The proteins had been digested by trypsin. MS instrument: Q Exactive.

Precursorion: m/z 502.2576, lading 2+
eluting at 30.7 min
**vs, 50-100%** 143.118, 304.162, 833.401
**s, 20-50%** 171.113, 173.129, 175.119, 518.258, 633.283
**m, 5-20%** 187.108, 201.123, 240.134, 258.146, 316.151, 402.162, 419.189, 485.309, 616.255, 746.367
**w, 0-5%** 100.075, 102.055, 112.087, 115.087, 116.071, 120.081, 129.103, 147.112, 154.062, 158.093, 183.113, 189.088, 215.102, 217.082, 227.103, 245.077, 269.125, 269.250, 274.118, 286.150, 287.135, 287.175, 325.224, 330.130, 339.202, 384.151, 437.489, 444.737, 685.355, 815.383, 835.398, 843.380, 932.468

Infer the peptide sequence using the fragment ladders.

Neutral mass 1002.501 Da (precursor m/z 502.2576, 2+).

Take water plus a proton (19.018) as the start and read the y series from the C-terminus:
y1 175.119: +156.101 = R
y2 304.162: +129.043 = E
y3 419.189: +115.027 = D
y4 518.258: +99.069 = V
y5 633.283: +115.025 = D
y6 746.367: +113.084 = L/I
y7 833.401: +87.034 = S
y8 932.468: +99.067 = V
The whole peptide (MH+) lies 71.04 above the last y ion, matching A

Start at 1.007 (a proton) and follow the b series from the N-terminus:
b2 171.113: +170.106 = a gap, perhaps A + V, or G + L/I
b3 258.146: +87.033 = S

AVSLDVDER is the matched peptide, and its calculated mass is 1002.498 Da. The steps do not tell L from I, so the letters chosen there are not shown by the ladders.

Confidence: high, 99%
Annotation:
102.055  immonium E
112.087  immonium R-NH3
143.118  a2+
158.093  y1-NH3+
171.113  b2+
173.129  int SL-CO
175.119  y1+
183.113  int SL-H2O
187.108  int VS
201.123  int SL
215.102  int DV
217.082  int DE-CO
240.134  b3-H2O+
245.077  int DE
258.146  b3+
286.150  y2-H2O+
287.135  y2-NH3+
304.162  y2+
316.151  int SLD
330.130  int DVD
402.162  y3-NH3+
419.189  y3+
518.258  y4+
616.255  y5-NH3+
633.283  y5+
746.367  y6+
815.383  y7-H2O+
833.401  y7+
932.468  y8+